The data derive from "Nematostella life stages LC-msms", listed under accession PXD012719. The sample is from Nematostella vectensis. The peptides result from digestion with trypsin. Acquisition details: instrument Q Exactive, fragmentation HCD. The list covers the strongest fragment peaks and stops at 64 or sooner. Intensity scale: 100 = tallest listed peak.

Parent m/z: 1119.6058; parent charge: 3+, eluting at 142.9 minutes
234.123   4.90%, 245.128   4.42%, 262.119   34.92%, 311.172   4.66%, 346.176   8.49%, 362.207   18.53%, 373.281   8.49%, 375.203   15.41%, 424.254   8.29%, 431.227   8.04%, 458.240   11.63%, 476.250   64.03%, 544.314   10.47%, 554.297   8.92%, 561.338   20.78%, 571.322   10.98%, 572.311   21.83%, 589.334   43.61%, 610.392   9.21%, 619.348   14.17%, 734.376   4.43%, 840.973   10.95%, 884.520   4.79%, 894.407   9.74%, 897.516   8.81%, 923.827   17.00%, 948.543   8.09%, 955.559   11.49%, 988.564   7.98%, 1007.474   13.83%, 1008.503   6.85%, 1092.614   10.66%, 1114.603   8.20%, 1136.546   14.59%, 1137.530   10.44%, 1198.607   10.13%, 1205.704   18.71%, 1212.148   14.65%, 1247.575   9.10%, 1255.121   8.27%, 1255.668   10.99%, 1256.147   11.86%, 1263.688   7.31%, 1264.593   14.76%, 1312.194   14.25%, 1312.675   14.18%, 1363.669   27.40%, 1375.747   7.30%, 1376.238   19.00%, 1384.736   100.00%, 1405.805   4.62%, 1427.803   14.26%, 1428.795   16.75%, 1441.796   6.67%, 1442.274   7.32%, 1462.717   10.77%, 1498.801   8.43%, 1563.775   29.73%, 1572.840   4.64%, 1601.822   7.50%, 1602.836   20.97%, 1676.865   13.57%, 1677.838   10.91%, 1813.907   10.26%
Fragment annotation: y3 at 373.281; y5 at 619.348; y6 at 734.376; y7 at 894.407; y8 at 1007.474; y9 at 1136.546; y10 at 1264.593; y11 at 1363.669; y12 at 1462.717; y13 at 1563.775; y14 at 1676.865; y15 at 1813.907; y21++ at 1212.148; y24++ at 1384.736; b3 at 362.207; b4 at 476.250; b5 at 589.334; b15++ at 840.973; b16++ at 897.516; y10-NH3 at 1247.575; y24-H2O++ at 1375.747; y24-NH3++ at 1376.238; b4-H2O at 458.240; b5-H2O at 571.322; b5-NH3 at 572.311; b18-H2O++ at 988.564; a5 at 561.338; int FN-CO at 234.123; int PF at 245.128; int FN at 262.119; int PFT at 346.176; int LFN at 375.203; int PKVTLA at 610.392
Match: TLFNIPFTPKVTLAHLTVVQELC(cam)DMDLLK
Confidence in the match: near certain, 99%
Other possibilities: none close
Theoretical neutral mass: 3355.7924 Da | Precursor mass error: +0.9 ppm | Backbone bonds with an ion: 16 of 28 | Source protein: Vitellogenin (NEMVEDRAFT_v1g205229, A7S177) | Residues: 477-505 | Organism: Nematostella vectensis